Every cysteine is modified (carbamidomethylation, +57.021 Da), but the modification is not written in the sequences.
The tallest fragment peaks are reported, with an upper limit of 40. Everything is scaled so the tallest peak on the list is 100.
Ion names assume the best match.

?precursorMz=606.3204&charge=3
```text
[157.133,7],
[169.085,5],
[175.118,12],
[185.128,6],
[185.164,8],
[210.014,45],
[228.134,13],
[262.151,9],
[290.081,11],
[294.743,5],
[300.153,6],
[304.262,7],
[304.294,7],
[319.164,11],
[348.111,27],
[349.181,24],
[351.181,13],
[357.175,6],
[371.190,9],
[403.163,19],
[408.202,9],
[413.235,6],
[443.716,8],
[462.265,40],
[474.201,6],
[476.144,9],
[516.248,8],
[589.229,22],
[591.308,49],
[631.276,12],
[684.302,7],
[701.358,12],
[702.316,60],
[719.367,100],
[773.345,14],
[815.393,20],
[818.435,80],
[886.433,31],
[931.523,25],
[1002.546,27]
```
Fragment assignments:
* 175.118 = y1
* 262.151 = y2
* 349.181 = y3
* 462.265 = y4
* 591.308 = y5
* 719.367 = y6
* 818.435 = y7
* 931.523 = y8
* 1002.546 = y9
* 290.081 = b2
* 403.163 = b3
* 516.248 = b4
* 631.276 = b5
* 702.316 = b6
* 815.393 = b7
* 886.433 = b8
* 701.358 = y6-H2O
* 351.181 = y6-H2O^2+
* 684.302 = b6-H2O
* 157.133 = AI-CO internal
* 185.128 = AI internal
* 228.134 = VQ internal
* 300.153 = IDA internal
* 357.175 = VQE internal
* 371.190 = QEL internal
* 413.235 = LIDA internal
Candidate peptides:
* CELIDAIAIVQELSSR	99%
Modifications: only the fixed ones | Chemical formula: C77H133N21O27S | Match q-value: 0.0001 | From protein: Leucine rich repeat protein (TGGT1_313370, S7W864) | Protein's organism: Toxoplasma gondii | Measured neutral mass: 1815.939 Da

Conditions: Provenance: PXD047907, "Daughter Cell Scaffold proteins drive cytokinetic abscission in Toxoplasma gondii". This one is from Toxoplasma gondii GT1. The study characterises Daughter Cell Scaffold proteins (DCS1, DCS2, PP2A-B2/DCS3) needed for cytokinetic abscission in Toxoplasma gondii tachyzoites. HA-tagged auxin-degradable strains and the parental Tir1 strain were used in anti-HA co-immunoprecipitations, with input and bound fractions analysed by mass spectrometry to find interacting partners. Sample conditions: material: tachyzoites. Digestion was done with trypsin. Analysis was carried out on Q Exactive.